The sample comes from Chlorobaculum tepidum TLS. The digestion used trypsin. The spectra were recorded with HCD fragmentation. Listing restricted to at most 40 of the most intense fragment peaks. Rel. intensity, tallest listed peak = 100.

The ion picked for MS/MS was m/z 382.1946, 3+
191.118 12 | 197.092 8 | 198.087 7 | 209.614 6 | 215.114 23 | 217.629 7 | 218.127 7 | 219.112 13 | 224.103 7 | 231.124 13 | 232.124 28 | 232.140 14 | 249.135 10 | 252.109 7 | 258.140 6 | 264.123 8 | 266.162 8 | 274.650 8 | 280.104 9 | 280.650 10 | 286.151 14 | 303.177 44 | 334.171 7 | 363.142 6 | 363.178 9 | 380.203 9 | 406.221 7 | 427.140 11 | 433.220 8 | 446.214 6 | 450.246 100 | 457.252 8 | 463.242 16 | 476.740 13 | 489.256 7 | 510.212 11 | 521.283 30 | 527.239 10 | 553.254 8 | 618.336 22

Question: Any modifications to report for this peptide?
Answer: Yes, oxidation on M4.

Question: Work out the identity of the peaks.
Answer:
y2+ +GR	232.140
y3+ +A	303.177
y4+ +F	450.246
y5+ +A	521.283
y6+ +P	618.336
b2+ +KH	266.162
b3+ +N	380.203
b4+ +M[Oxidation]	527.239
b4++	264.123
y2-NH3+	215.114
y3-NH3+	286.151
y4-NH3+	433.220
b2-NH3+	249.135
b3-NH3+	363.178
b4-CH4SO+	463.242
b4-NH3+	510.212
internal AF-CO	191.118
internal AF	219.112
internal HN	252.109

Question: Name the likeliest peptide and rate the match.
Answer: KHNM[Oxidation]PAFAGR
Conf.: confident